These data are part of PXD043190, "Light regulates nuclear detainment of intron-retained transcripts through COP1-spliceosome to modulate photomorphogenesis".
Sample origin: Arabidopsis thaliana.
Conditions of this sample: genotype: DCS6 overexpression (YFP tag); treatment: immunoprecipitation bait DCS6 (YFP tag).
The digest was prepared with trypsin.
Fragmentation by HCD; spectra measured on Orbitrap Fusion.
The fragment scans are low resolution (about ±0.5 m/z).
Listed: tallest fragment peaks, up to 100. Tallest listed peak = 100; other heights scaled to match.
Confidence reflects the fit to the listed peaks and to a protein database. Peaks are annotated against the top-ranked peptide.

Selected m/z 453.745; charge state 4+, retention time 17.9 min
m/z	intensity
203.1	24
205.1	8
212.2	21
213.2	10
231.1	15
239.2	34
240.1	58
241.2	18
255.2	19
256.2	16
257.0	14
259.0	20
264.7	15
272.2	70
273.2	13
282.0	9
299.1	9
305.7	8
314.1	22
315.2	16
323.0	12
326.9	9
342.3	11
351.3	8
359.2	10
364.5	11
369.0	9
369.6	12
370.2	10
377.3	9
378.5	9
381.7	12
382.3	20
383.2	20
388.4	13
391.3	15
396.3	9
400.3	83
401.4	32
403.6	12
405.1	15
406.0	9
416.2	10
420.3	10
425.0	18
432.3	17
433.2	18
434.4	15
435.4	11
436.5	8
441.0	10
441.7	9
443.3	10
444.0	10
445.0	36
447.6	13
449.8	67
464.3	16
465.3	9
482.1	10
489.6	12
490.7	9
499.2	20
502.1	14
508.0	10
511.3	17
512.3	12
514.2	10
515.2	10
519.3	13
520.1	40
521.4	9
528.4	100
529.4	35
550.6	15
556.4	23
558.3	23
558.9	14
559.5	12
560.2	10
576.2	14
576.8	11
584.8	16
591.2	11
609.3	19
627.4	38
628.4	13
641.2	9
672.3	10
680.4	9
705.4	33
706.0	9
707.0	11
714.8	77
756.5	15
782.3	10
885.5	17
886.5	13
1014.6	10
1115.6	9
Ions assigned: 272.2 (y2 +PR), 400.3 (y3 +Q), 528.4 (y4 +K), 627.4 (y5 +V), 756.5 (y6 +E), 885.5 (y7 +E), 443.3 (y7^2), 1014.6 (y8 +E), 508.0 (y8^2), 1115.6 (y9 +T), 558.3 (y9^2), 714.8 (y12^2 +PNT), 707.0 (b12^2), 239.2 (b2-H2O), 240.1 (b2-NH3), 464.3 (b8^2 or b4-H2O), 529.4 (y4 M+1), 628.4 (y5 M+1)
Likeliest peptide: KQKPNTTEEEVKQPR
Estimated confidence: 99%
Modifications: none | Formula: C76H130N24O27 | Monoisotopic mass: 1810.9537 Da | Intensity explained: 34% | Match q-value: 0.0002 | Protein: Expressed protein (At2g15270, Q9SHU9) | Organism: Arabidopsis thaliana